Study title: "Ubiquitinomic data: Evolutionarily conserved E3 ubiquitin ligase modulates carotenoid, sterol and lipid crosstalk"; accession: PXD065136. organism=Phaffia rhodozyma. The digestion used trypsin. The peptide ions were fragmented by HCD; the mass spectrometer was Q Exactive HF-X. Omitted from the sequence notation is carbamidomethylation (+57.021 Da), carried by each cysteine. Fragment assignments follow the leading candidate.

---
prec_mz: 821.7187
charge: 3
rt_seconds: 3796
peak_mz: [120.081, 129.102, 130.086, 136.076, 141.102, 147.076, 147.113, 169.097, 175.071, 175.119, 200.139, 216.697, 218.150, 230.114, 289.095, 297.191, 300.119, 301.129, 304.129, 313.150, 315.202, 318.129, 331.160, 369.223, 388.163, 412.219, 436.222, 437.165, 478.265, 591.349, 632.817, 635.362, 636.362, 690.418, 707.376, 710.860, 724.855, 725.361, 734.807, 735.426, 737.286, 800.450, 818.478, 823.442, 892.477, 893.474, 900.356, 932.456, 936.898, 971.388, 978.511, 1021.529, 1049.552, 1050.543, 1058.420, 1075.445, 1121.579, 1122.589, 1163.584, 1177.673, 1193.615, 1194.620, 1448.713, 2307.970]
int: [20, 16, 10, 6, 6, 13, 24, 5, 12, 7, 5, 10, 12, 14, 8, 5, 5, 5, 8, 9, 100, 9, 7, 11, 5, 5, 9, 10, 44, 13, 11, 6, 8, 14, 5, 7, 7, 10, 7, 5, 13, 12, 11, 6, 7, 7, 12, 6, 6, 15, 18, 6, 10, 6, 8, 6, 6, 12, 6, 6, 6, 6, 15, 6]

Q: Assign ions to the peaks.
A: y3 315.20, y4 478.27, y1 147.11, imm(F) 120.08, y8 978.51, y1-H2O 129.10, b8 971.39, y6 690.42, y5 591.35, b6 737.29, a2 147.08, b2 175.07, b7 900.36, y2 218.15, y7 818.48, y9 1049.55, y1-NH3 130.09, b4 437.17, b3-H2O 304.13, CQ internal 289.10, b9 1058.42, b12-NH3++ 734.81, imm(Y) 136.08, y10 1163.58, b15++ 936.90, y15++ 932.46, PA-CO internal 141.10, YH internal 301.13, y3-H2O 297.19, CQV internal 388.16, y2-H2O 200.14, PA internal 169.10

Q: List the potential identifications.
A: SSFDYHYASK(gg)NACQVIYPAK (prob. 0.99)

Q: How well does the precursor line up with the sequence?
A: We calculate m/z 821.7181, so the error is +0.7 ppm.

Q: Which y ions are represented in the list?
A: y1, y2, y3, y4, y5, y6, y7, y8, y9, y10 and y15.